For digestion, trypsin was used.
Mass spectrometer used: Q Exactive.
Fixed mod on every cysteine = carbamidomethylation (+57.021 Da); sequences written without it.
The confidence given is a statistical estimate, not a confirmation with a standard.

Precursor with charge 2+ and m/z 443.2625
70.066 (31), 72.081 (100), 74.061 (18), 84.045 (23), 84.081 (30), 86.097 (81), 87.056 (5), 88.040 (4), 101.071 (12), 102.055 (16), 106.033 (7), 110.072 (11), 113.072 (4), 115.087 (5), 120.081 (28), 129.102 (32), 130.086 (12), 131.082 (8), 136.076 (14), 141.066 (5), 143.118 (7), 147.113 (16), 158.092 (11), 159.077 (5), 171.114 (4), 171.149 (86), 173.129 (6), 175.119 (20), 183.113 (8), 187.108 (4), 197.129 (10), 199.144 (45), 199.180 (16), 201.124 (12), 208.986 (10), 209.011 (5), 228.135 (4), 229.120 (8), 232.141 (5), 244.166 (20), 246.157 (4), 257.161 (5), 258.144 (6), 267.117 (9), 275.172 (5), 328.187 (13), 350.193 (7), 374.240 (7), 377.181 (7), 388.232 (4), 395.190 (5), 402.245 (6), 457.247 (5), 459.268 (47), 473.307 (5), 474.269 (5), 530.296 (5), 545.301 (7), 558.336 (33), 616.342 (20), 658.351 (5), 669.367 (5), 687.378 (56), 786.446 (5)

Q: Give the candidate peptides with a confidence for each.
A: VVEVGGVAR, 0.99

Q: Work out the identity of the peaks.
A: V immonium (72.081); a2+ (171.149); y7+ (687.378); y5+ (459.268); b2+ (199.144); y6+ (558.336); E-H2O immonium (84.045); y1+ (175.119); E immonium (102.055); b3+ (328.187); int. VE-CO (201.124); y1-NH3+ (158.092); int. VE (229.120); int. VA-CO (143.118); y4+ (402.245); y7-H2O+ (669.367); y8+ (786.446); int. GVA (228.135); y2+ (246.157); int. VA (171.114)

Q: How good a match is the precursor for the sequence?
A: By calculation the m/z is 443.2613, which means an error of +2.8 ppm.

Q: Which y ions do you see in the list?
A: y1, y2, y4, y5, y6, y7 and y8.

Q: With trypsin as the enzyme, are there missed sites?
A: None.